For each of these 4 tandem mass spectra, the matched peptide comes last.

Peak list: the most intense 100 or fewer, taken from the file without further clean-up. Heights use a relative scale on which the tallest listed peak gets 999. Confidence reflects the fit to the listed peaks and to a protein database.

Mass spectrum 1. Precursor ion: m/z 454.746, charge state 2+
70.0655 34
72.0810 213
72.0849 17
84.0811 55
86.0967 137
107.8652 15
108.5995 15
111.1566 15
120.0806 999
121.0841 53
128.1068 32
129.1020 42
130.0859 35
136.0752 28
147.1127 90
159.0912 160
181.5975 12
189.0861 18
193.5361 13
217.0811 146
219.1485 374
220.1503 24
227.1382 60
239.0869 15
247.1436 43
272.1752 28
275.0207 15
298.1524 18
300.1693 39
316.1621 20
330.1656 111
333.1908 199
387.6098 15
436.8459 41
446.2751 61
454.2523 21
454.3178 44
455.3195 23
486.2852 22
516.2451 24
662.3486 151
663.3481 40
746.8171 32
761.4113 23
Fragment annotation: 72.0810 [imm. V], 84.0811 [imm. K-NH3], 86.0967 [imm. L/I], 120.0806 [imm. F], 121.0841 [imm. F 13C], 129.1020 [y(1)-H2O], 130.0859 [y(1)-NH3], 147.1127 [y(1)], 159.0912 [imm. W], 189.0861 [internal-SE-CO], 217.0811 [internal-SE], 219.1485 [a(2)], 220.1503 [a(2) 13C], 247.1436 [b(2)], 272.1752 [internal-LW-CO], 300.1693 [internal-LW], 316.1621 [b(3)-H2O], 330.1656 [internal-SEL], 333.1908 [y(2)], 446.2751 [y(3)], 516.2451 [internal-SELW], 662.3486 [y(5)], 663.3481 [y(5) 13C], 761.4113 [y(6)]
Suggested sequence: FVSELWK - 0.85
PTMs: none
Formula: C45H65N9O11
Stretches of unproven order: S3-E4

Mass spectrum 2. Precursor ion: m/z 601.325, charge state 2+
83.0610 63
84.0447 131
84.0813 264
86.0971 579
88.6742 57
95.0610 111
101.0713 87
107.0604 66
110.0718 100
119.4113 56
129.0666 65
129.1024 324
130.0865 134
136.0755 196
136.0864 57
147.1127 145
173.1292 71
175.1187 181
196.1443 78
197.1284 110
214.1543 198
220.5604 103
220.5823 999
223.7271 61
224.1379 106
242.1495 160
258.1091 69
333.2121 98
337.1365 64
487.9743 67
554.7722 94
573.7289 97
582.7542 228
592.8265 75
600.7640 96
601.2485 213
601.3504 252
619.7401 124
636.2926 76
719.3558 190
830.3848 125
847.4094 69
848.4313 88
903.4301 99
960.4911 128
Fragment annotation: 84.0447 [imm. E-H2O], 84.0813 [imm. K-NH3], 86.0971 [imm. L/I], 101.0713 [a(1)], 129.1024 [y(1)-H2O], 130.0865 [y(1)-NH3], 147.1127 [y(1)], 214.1543 [a(2)], 224.1379 [b(2)-H2O], 242.1495 [b(2)], 333.2121 [y(3)], 719.3558 [y(6)], 830.3848 [y(7)-NH3], 847.4094 [y(7)], 960.4911 [y(8)]
Suggested sequence: QLLQEQESVK - 0.95
PTMs: none
Formula: C51H88N14O19
Stretches of unproven order: Q1-L2, E5-E7, S8-V9

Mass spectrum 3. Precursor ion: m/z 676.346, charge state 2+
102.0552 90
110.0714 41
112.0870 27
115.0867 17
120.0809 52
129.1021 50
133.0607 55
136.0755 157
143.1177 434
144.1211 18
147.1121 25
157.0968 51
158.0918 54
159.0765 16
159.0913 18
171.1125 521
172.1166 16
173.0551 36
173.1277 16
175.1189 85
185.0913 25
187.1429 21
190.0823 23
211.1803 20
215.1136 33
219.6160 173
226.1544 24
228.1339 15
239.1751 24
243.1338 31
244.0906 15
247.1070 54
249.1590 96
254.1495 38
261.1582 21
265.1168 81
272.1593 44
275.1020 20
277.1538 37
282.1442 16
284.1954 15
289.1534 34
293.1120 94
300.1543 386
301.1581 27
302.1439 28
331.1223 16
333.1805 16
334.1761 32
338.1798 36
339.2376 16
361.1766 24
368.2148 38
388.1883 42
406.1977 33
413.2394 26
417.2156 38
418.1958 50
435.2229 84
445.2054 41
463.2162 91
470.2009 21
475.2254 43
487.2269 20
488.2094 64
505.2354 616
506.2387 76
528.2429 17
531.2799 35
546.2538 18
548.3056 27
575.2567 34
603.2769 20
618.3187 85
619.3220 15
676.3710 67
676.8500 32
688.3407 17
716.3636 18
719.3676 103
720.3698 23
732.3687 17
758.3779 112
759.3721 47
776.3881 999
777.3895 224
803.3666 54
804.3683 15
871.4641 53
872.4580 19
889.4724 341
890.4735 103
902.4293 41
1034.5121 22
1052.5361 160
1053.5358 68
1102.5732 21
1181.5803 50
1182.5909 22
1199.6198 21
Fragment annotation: 102.0552 [a(1)], 112.0870 [imm. R-NH3], 129.1021 [y(1)-H2O], 136.0755 [imm. Y], 147.1121 [y(1)], 159.0765 [a(2)], 272.1593 [a(3)], 282.1442 [b(3)-H2O], 300.1543 [b(3)], 301.1581 [b(3) 13C], 334.1761 [internal-GIY], 435.2229 [a(4)], 445.2054 [b(4)-H2O], 463.2162 [b(4)], 758.3779 [y(6)-H2O], 776.3881 [y(6)], 777.3895 [y(6) 13C], 871.4641 [y(7)-H2O], 889.4724 [y(7)], 890.4735 [y(7) 13C], 902.4293 [b(8)-H2O], 1052.5361 [y(8)], 1053.5358 [y(8) 13C]
Suggested sequence: EGIYITNEERK - 0.85
PTMs: none
Formula: C58H94N16O21
Stretches of unproven order: E1-I3, T6-R10

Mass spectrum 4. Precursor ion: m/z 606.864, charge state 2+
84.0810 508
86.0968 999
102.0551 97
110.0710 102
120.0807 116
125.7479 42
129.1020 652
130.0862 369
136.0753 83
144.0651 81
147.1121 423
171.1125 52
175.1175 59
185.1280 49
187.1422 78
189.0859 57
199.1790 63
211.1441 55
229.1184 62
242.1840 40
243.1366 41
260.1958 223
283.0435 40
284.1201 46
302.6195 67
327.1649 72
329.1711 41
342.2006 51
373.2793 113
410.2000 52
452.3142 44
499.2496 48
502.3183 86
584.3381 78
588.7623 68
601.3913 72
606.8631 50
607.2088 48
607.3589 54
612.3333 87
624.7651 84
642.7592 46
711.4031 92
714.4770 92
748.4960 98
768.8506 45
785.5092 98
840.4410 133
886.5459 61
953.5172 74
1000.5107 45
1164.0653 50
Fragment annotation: 84.0810 [imm. K-NH3], 86.0968 [imm. L/I], 102.0551 [imm. E], 129.1020 [y(1)-H2O], 130.0862 [y(1)-NH3], 147.1121 [y(1)], 185.1280 [b(2)], 229.1184 [internal-EV], 242.1840 [y(2)-H2O], 260.1958 [y(2)], 342.2006 [internal-LEV], 410.2000 [b(4)-H2O], 499.2496 [b(5)], 584.3381 [a(6)], 601.3913 [y(5)], 606.8631 [prec 2+], 612.3333 [b(6)], 714.4770 [y(6)], 785.5092 [y(7)]
Suggested sequence: AIQDAILEVLK - 0.90
PTMs: none
Formula: C55H97N13O17
Stretches of unproven order: A1-I2, Q3-D4, L7-V9

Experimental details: Protease: trypsin. Instrument and fragmentation method: Q Exactive HF, HCD.